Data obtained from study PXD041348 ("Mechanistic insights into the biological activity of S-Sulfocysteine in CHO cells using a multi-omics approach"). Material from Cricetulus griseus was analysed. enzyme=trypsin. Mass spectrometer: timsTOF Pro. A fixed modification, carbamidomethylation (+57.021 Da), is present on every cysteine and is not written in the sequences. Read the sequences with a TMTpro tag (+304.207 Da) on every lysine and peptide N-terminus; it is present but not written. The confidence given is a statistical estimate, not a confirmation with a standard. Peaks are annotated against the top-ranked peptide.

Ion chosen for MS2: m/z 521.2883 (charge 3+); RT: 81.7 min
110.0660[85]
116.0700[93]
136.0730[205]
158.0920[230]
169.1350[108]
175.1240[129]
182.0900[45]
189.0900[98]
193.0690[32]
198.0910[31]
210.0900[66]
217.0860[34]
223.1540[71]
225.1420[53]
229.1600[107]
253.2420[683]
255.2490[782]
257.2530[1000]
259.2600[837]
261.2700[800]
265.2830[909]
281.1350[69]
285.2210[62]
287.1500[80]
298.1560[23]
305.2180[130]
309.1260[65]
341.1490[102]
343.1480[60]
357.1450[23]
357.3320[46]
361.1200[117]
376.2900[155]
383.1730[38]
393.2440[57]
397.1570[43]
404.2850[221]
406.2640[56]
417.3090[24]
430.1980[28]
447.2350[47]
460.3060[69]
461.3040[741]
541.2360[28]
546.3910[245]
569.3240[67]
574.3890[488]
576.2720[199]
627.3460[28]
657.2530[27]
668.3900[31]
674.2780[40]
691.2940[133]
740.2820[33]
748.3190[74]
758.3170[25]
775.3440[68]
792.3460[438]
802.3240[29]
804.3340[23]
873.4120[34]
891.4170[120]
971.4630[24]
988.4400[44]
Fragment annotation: b2 = 461.3040 | b3 = 574.3890 | y7 = 792.3460 | a3 = 546.3910 | y1-NH3 = 158.0920 | b1 = 404.2850 | y5 = 576.2720 | a1 = 376.2900 | y6 = 691.2940 | y8 = 891.4170 | y4 = 447.2350 | y6-NH3 = 674.2780 | y8-H2O = 873.4120 | y4-NH3 = 430.1980
Possible peptides:
  VGIPVTDENGTR, 0.99
Molecular formula: C60[13C]7H113N17[15N]2O23
Explained intensity: 29%
Backbone bonds with an ion: 8 of 11
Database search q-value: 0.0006
Precursor neutral mass: 1560.843 Da